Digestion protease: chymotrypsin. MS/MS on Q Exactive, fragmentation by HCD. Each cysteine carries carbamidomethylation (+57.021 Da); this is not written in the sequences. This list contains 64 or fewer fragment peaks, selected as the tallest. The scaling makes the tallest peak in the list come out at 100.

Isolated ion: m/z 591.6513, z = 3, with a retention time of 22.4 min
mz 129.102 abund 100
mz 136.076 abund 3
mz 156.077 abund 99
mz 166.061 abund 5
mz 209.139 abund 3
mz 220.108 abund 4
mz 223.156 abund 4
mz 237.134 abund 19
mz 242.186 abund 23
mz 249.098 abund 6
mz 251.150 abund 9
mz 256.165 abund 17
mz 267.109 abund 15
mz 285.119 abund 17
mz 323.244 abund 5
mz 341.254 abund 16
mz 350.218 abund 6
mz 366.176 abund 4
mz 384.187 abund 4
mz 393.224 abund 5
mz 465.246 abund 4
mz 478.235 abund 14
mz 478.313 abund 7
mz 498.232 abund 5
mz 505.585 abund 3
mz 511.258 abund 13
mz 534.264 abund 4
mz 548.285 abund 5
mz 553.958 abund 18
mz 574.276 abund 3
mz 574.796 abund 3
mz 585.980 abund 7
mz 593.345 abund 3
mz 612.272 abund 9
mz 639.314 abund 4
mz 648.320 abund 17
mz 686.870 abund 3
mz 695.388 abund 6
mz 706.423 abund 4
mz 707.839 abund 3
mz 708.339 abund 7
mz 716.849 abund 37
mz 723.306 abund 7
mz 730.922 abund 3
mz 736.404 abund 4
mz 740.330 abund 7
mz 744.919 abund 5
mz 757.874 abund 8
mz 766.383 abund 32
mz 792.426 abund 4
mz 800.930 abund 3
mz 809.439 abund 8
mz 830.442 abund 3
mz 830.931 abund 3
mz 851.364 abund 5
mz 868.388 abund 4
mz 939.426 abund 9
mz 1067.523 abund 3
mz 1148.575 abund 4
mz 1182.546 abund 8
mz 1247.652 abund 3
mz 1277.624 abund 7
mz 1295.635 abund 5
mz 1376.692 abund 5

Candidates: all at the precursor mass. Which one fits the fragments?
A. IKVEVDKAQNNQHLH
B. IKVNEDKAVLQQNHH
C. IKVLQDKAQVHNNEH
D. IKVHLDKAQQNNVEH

D: IKVHLDKAQQNNVEH. Matched fragment ions of the b and y series: 8 for A, 7 for B, 9 for C and 22 for D.

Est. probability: 99%
What each peak is: 156.08 y(1), 209.14 int. VH-CO, 223.16 int. HL-CO, 237.13 int. VH, 242.19 b(2), 251.15 int. HL, 267.11 y(2)-H2O, 285.12 y(2), 323.24 b(3)-H2O, 341.25 b(3), 350.22 int. VHL, 366.18 y(3)-H2O, 384.19 y(3), 465.25 int. VHLD, 478.24 y(12)^3, 478.31 b(4), 498.23 y(4), 511.26 y(13)^3, 534.26 y(9)^2, 553.96 y(14)^3, 585.98 p-NH3^3, 612.27 y(5), 639.31 y(11)-H2O^2, 648.32 y(11)^2, 686.87 b(12)-NH3^2, 695.39 b(12)^2, 706.42 b(6), 707.84 y(12)-H2O^2, 708.34 y(12)-NH3^2, 716.85 y(12)^2, 723.31 y(6)-NH3, 736.40 b(13)-NH3^2, 740.33 y(6), 744.92 b(13)^2, 757.87 y(13)-NH3^2, 766.38 y(13)^2, 800.93 b(14)-NH3^2, 809.44 b(14)^2, 851.36 y(7)-NH3, 868.39 y(7), 939.43 y(8), 1067.52 y(9), 1182.55 y(10), 1277.62 y(11)-H2O, 1295.64 y(11)